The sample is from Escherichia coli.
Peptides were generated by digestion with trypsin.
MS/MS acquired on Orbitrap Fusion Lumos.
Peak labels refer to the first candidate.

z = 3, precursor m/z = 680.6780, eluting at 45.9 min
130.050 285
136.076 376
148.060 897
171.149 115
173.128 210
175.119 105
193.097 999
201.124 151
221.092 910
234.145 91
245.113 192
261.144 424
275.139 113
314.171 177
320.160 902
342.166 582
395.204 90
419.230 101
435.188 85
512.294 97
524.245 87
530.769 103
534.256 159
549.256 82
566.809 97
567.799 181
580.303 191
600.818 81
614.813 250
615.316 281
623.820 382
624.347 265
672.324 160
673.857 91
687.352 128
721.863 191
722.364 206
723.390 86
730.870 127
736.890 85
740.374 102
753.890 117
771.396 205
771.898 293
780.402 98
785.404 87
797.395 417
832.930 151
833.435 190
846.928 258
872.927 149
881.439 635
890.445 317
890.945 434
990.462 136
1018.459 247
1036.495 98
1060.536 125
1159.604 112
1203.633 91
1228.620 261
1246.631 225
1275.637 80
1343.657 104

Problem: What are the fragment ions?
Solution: {"y1 +E": 148.060, "y2 +I": 261.144, "y13²⁺": 753.890, "b2 +GY": 221.092, "b3 +V": 320.160, "b4 +V": 419.230, "b5 +D": 534.256, "b11": 1203.633, "b13²⁺ +FE": 740.374, "b14²⁺ +N": 797.395, "b15²⁺ +V": 846.928, "b16²⁺ +S": 890.445, "y1-H2O": 130.050, "y6-H2O": 672.324, "b16-H2O²⁺": 881.439, "a2": 193.097, "internal SI-CO": 173.128, "internal SI": 201.124, "internal VVD": 314.171, "imm Y": 136.076, "b16²⁺+i": 890.945}

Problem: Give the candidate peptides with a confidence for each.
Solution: GYVVDPLGKHHFENVSIE [confident]

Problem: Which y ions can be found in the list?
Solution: y1, y2 and y13.

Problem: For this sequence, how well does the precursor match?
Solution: Computed m/z 680.6777, giving +0.5 ppm error.

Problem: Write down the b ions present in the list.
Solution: b2, b3, b4, b5, b11, b13, b14, b15 and b16.

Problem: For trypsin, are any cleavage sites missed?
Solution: Missed cleavage count: 1; located after K9.